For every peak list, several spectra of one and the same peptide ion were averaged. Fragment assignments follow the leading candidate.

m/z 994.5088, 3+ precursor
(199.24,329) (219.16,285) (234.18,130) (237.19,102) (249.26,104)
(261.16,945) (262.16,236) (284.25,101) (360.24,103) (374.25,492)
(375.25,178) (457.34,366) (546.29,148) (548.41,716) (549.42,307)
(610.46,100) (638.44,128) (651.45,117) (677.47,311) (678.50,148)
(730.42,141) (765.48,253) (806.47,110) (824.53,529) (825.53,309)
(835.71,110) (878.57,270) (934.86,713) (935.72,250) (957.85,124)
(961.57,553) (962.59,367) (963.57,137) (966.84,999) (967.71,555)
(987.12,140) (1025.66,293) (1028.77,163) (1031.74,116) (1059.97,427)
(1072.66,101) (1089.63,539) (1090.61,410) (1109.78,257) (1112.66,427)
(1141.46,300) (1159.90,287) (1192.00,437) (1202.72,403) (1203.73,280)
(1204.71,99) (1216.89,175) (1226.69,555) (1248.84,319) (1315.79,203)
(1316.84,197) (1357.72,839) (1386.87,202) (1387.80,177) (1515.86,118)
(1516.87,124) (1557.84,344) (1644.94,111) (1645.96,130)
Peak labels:
548.41  y4
677.47  y5 +E
824.53  y6 +F
961.57  y7 +H
1089.63  y8 +Q
1202.72  y9 +I
1315.79  y10 +L
1386.87  y11 +A
1515.86  y12 +E
966.84  y16^2+
1059.97  y18^2+ +GE
1141.46  y19^2+ +Y
1192.00  y20^2+ +T
806.47  y6-H2O
1072.66  y8-NH3
1644.94  y13-H2O
651.45  b12-H2O^2+
199.24  a2
549.42  y4 isotope
678.50  y5 isotope
825.53  y6 isotope
962.59  y7 isotope
1090.61  y8 isotope
1203.73  y9 isotope
1316.84  y10 isotope
1387.80  y11 isotope
1516.87  y12 isotope
Best hit: ILPYLTYGEPTAM(ox)EALIQHFEPYLR
Probability: 0.99
Other contenders: none
Modifications: oxidation on M13
Share of listed intensity explained: 47%
Cleavages seen: 13 of 24

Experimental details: Taxon: Zea mays. Fragmented by HCD. MS2 resolution: low (0.5 m/z tolerance).